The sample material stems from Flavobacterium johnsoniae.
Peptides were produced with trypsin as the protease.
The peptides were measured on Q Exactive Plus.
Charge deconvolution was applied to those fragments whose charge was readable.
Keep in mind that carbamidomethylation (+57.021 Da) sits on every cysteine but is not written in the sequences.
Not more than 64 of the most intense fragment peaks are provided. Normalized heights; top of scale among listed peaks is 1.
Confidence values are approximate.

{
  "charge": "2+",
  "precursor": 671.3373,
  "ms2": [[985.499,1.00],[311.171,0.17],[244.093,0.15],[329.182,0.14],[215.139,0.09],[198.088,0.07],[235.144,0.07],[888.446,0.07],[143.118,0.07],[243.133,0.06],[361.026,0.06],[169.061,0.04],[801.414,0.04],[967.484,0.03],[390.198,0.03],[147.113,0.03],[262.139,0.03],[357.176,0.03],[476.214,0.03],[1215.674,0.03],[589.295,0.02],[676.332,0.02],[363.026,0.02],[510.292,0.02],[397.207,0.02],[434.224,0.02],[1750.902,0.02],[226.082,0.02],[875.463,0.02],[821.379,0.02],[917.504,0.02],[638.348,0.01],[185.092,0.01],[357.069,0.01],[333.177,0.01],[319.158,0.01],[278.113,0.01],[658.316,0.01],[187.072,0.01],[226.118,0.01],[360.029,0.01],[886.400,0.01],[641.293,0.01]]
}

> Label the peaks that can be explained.
147.113  y1
169.061  b2-H2O
185.092  int(PS)
187.072  b2
226.082  b3-H2O
244.093  b3
329.182  a4
357.176  b4
397.207  y3
476.214  int(PSYQ)
510.292  y4
589.295  int(PSYQL)
638.348  y5
676.332  int(PSYQLS)
801.414  y6
888.446  y7
967.484  y8-H2O
985.499  y8

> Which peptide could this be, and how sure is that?
- EGGIPSYQLSYK - 99%